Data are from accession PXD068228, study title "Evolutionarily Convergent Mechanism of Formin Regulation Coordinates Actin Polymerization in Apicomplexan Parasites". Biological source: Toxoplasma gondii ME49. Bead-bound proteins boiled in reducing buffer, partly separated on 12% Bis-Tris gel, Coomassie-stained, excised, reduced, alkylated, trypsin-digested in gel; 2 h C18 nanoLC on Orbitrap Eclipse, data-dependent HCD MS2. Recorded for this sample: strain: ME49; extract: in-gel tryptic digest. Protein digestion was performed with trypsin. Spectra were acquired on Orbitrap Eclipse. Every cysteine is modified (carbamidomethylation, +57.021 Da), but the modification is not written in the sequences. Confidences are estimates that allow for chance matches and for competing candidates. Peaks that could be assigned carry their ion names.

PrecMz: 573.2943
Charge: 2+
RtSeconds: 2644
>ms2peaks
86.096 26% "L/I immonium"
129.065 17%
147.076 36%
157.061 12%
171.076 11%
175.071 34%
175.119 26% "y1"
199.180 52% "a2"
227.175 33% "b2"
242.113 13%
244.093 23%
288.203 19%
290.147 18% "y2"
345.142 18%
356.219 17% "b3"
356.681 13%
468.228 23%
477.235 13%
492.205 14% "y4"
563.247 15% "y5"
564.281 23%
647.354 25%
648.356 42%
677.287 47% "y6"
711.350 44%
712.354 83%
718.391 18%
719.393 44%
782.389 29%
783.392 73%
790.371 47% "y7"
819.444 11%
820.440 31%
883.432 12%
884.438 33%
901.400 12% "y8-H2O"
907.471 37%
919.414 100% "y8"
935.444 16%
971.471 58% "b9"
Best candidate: LLELNASDDR
ID confidence: 99%
Other candidates: none in contention
Mods: none
Calculated monoisotopic mass: 1144.5724 Da
Error: +1.4 ppm
Backbone bonds with an ion: 7 of 9
Species: Toxoplasma gondii
Neutral mass: 1144.574 Da